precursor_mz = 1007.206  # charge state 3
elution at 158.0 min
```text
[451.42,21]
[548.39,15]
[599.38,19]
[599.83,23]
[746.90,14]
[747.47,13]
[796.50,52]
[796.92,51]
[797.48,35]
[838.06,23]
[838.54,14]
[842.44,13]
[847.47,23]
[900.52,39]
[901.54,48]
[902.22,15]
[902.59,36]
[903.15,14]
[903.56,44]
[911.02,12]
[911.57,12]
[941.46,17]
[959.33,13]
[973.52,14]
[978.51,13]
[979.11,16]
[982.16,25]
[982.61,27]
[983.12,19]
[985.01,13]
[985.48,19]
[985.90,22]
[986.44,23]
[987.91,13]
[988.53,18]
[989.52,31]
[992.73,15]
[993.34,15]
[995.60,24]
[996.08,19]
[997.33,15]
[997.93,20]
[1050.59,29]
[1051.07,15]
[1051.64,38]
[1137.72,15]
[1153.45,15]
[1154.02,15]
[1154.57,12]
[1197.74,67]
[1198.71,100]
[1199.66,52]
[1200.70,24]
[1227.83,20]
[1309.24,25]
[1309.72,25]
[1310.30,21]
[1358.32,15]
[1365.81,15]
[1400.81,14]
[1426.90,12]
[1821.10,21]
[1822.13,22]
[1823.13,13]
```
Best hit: [iTRAQ8plex]-LLDFGSLSNLQVTQPTVGMN[Deamidated]FK[iTRAQ8plex] selected as M+1, probability 25%; [iTRAQ8plex]-LLDFGSLSN[Deamidated]LQVTQPTVGMN[Deamidated]FK[iTRAQ8plex], probability 25%
Neutral mass: 3018.596 Da (M+1 peak)
Annotated peaks (first sequence): 451.42 y1, 599.83 y8^2+, 746.90 b11^2+, 796.50 b12^2+, 838.06 b13-H2O^2+, 847.47 b13^2+, 901.54 y5, 902.22 b14-H2O^2+, 911.02 b14^2+, 941.46 y14^2+, 982.61 y6-H2O, 985.48 y15^2+, 1050.59 b7, 1137.72 b8, 1154.02 b19^2+, 1198.71 y8, 1199.66 y8 13C, 1309.72 y9-NH3, 1821.10 b14, 1822.13 b14 13C

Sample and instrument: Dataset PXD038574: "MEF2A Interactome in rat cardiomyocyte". Sample species: Rattus norvegicus. Sample conditions: strain: Sprague Dawley; material: primary neonatal cardiomyocytes; treatment: anti-Flag immunoprecipitation; medium: DMEM/F12 with 10% fetal bovine serum; mixed conditions: 3 Flag-MEF2A transfected and 3 non-transfected control IPs. Protein cleavage by trypsin. Fragmentation: CID; instrument: Orbitrap Fusion. Low-resolution MS/MS; allow 0.5 m/z on fragment masses.